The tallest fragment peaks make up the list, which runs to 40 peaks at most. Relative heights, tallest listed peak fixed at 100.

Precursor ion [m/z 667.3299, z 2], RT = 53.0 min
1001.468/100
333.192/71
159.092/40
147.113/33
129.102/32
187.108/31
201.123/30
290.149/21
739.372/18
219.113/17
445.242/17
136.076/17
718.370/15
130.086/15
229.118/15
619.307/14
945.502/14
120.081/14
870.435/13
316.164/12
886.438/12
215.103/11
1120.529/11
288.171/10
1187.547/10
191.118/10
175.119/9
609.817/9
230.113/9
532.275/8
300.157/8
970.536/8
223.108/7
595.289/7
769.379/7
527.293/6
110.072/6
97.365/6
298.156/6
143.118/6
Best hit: DLAARPDFDWK (0.99)
Modifications: none; Molecular formula: C61H88N16O18; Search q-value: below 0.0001; Source protein: Aminopeptidase N (Pden_4053, A1B9C5); Location: 742-752; Protein's organism: Paracoccus denitrificans; Observed mass: 1332.645 Da; Residues the ladder does not order: A4-R5, P6-D7
Peak assignments: 1001.468 b_9, 333.192 y_2, 159.092 imm. W, 147.113 y_1, 129.102 y_1-18, 201.123 a_2, 739.372 b_7, 130.086 y_1-17, 229.118 b_2, 120.081 imm. F, 316.164 y_2-17, 886.438 b_8, 1187.547 b_10, 609.817 y_10^2, 300.157 b_3, 595.289 y_4, 527.293 b_5

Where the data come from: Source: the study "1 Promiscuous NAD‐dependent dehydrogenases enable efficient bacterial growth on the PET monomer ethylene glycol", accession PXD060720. The biological material was derived from Paracoccus denitrificans SD1. The peptides result from digestion with trypsin. Acquisition details: instrument Orbitrap Exploris 480, fragmentation HCD.